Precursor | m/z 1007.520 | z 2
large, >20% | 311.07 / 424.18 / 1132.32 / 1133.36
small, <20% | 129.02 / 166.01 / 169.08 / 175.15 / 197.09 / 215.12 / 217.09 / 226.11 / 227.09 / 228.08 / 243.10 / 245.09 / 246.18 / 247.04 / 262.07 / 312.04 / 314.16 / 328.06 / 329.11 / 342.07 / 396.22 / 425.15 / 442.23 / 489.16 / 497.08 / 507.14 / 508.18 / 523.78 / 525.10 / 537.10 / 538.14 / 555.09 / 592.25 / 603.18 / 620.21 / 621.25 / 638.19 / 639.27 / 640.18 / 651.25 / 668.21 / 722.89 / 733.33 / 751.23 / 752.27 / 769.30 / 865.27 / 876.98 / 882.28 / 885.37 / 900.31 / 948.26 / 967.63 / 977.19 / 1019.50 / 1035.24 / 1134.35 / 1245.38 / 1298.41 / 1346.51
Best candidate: IMPVNITLPSPAGSASSESR
Reliability: 99%
Mods: none; Molecular formula: C85H144N24O30S; Monoisotopic mass: 2013.0201 Da; Backbone bonds with an ion: 9 of 19; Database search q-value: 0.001; Precursor neutral mass: 2013.025 Da; Order taken from the database: I1-M2, V4-N5, P11-E18, S19-R20
Interpreted peaks: [(262.07, "y2"), (948.26, "y10"), (1035.24, "y11"), (1132.32, "y12"), (1245.38, "y13"), (1346.51, "y14"), (885.37, "y18++"), (342.07, "b3"), (555.09, "b5"), (668.21, "b6"), (769.30, "b7"), (882.28, "b8"), (227.09, "b2-H2O"), (537.10, "b5-H2O"), (538.14, "b5-NH3"), (651.25, "b6-NH3"), (751.23, "b7-H2O"), (865.27, "b8-NH3"), (217.09, "a2"), (314.16, "a3"), (1133.36, "y12 isotope")]

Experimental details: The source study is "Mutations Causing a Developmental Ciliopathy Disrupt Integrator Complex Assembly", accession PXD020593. Species in the dataset: Drosophila melanogaster and Homo sapiens. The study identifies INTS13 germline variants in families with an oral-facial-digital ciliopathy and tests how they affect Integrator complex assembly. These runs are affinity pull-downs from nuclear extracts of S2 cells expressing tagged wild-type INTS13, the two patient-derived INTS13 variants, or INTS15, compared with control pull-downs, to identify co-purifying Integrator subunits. Sample conditions: strain: S2. Protein digestion was performed with trypsin. Instrument for these spectra: Orbitrap Fusion. Fragment tolerance: 0.5 m/z.